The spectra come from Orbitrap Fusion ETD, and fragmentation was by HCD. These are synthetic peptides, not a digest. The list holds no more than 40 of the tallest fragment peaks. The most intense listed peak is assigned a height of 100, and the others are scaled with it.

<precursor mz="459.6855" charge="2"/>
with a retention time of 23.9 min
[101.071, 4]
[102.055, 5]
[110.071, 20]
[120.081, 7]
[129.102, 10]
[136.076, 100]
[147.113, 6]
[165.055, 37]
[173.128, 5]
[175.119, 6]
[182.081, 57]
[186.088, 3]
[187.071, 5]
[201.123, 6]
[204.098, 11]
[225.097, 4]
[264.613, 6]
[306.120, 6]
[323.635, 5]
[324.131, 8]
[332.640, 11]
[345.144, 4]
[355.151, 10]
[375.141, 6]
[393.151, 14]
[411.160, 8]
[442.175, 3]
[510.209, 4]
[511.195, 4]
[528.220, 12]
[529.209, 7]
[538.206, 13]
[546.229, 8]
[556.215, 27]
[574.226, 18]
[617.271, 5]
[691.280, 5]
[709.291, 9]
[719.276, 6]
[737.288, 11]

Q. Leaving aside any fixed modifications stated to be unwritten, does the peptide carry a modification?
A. No reportable modification.

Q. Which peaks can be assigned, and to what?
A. 102.055 = a(1), 110.071 = H immonium, 136.076 = Y immonium, 182.081 = y(1), 187.071 = b(2), 225.097 = internal HS, 306.120 = b(3)-H2O, 324.131 = b(3), 345.144 = y(2), 393.151 = b(4)-H2O, 411.160 = b(4), 546.229 = a(5), 556.215 = b(5)-H2O, 574.226 = b(5), 709.291 = a(6), 719.276 = b(6)-H2O, 737.288 = b(6)

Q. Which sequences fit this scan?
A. {"EGHSYYY": "99%"}